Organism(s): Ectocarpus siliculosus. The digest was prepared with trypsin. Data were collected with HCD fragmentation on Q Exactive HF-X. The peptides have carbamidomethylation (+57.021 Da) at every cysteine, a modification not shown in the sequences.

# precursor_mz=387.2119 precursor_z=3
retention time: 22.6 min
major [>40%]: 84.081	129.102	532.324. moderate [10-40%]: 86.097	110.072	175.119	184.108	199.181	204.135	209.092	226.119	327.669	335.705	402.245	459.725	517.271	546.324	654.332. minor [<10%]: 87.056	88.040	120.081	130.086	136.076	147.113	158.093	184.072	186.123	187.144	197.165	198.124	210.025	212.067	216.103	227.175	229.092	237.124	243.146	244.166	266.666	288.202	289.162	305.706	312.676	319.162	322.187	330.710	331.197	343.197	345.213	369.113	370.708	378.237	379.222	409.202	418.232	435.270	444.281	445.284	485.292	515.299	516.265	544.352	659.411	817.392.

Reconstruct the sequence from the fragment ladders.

The precursor ion (m/z 387.2119, charge 3+) has a neutral mass of 1158.614 Da.

With water plus a proton (19.018) as the starting point, the y ladder from the C-terminus reads:
y1 175.119: +156.101 = R
y2 289.162: +114.043 = N
y3 402.245: +113.083 = L/I
y4 517.271: +115.026 = D
y5 654.332: +137.061 = H
y6 817.392: +163.060 = Y
Taking the last y ion from MH+ leaves 342.23 = unidentified residues

These steps get as far as (342.23 Da)YHDLNR, leaving the gaps open. Any L could be I.

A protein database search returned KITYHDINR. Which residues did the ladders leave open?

- KIT: calculated 342.227, observed 342.23
Its calculated mass is 1158.615 Da, and the precursor gives 1158.614.

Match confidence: high
Interpreted peaks: 84.081 imm. K-NH3; 86.097 imm. L/I; 87.056 imm. N; 88.040 imm. D; 110.072 imm. H; 136.076 imm. Y; 158.093 y1-NH3; 175.119 y1; 289.162 y2; 327.669 y5^2; 402.245 y3; 409.202 y6^2; 459.725 y7^2; 516.265 y8^2; 517.271 y4; 654.332 y5; 817.392 y6